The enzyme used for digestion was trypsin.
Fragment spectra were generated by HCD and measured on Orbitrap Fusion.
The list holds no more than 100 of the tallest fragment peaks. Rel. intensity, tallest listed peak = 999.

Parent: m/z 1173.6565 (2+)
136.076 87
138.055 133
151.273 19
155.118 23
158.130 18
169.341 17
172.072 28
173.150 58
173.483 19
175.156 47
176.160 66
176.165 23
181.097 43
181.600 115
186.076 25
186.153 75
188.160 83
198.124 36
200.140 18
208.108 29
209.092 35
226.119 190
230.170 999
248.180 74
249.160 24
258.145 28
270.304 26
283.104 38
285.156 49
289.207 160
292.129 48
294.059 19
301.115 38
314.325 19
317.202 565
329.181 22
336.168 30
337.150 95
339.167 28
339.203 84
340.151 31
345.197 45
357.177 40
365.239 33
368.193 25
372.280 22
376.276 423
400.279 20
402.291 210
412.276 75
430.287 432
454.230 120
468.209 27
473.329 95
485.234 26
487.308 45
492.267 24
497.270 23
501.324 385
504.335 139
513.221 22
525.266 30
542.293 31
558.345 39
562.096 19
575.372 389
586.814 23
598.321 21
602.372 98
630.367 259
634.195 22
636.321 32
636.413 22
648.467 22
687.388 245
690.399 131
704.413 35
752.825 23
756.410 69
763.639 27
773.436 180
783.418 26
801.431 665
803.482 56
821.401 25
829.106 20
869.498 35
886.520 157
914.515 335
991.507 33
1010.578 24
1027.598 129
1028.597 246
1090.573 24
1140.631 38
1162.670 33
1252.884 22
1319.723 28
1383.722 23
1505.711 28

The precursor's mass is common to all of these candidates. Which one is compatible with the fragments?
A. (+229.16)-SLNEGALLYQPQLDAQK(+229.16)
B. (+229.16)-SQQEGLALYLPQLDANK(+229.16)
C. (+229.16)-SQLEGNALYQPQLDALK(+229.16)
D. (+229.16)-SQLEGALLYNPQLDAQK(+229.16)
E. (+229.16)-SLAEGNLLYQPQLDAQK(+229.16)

The answer is E.

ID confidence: very high
Fragment assignments: 376.276 [y1 +K(+229.16)]; 504.335 [y2 +Q]; 575.372 [y3 +A]; 690.399 [y4 +D]; 803.482 [y5 +L]; 1028.597 [y7 +PQ]; 1319.723 [y9 +YQ]; 317.202 [b1 +(+229.16)-S]; 430.287 [b2 +L]; 501.324 [b3 +A]; 630.367 [b4 +E]; 687.388 [b5 +G]; 801.431 [b6 +N]; 914.515 [b7 +L]; 1027.598 [b8 +L]; 487.308 [y2-NH3]; 558.345 [y3-NH3]; 412.276 [b2-H2O]; 783.418 [b6-H2O]; 1010.578 [b8-NH3]; 289.207 [a1]; 402.291 [a2]; 473.329 [a3]; 602.372 [a4]; 773.436 [a6]; 886.520 [a7]; 172.072 [int. GN]; 198.124 [int. QP-CO]; 226.119 [int. QP]; 283.104 [int. EGN-H2O]; 285.156 [int. GNL]; 292.129 [int. YQ]; 301.115 [int. EGN]; 339.203 [int. PQL]; 357.177 [int. QLD]; 454.230 [int. PQLD]; 525.266 [int. PQLDA]; 136.076 [imm. Y]; 230.170 [tag ion]
Likely interfering peptide: (+229.16)-DFSGAGGIGVFSESSSVASK(+229.16) [z=2] - 492.267 [b2]; 636.321 [b4]; 821.401 [b7]; 991.507 [b9]; 1090.573 [b10]